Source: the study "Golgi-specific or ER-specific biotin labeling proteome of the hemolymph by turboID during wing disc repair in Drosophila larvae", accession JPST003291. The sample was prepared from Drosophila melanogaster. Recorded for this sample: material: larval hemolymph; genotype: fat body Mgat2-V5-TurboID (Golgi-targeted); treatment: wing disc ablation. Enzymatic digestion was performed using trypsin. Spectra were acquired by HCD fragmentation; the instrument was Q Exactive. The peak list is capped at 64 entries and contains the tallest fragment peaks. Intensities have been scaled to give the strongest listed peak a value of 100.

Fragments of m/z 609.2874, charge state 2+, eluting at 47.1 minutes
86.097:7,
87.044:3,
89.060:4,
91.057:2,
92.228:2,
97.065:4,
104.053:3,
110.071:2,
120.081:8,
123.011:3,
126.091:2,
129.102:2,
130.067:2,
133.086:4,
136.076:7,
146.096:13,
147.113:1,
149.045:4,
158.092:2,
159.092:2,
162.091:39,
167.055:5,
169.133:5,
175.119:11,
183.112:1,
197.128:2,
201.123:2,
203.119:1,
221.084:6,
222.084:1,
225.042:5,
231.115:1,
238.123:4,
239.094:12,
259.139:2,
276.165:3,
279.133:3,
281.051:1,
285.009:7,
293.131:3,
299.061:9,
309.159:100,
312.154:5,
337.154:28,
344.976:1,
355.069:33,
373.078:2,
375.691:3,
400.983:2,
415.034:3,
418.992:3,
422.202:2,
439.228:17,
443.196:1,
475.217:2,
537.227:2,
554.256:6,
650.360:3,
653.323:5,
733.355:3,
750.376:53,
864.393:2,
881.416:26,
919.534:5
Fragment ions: 175.119 = y1 | 276.165 = y2 | 439.228 = y3 | 554.256 = y4 | 653.323 = y5 | 750.376 = y6 | 375.691 = y6++ | 881.416 = y7 | 337.154 = b2 | 158.092 = y1-NH3 | 259.139 = y2-NH3 | 422.202 = y3-NH3 | 537.227 = y4-NH3 | 733.355 = y6-NH3 | 864.393 = y7-NH3 | 146.096 = a1 | 309.159 = a2 | 169.133 = internal-PV-CO | 197.128 = internal-PV | 312.154 = internal-PVD | 443.196 = internal-MPVD | 475.217 = internal-PVDY | 104.053 = immonium M | 120.081 = immonium F | 136.076 = immonium Y
Potential peptides:
1. [Delta:H(2)C(2)]-FYMPVDYTR - 0.85
Modifications: an acetaldehyde adduct on the N-terminus
Precursor error: +1.3 ppm
Intensity explained: 61%
Neutral mass: 1216.560 Da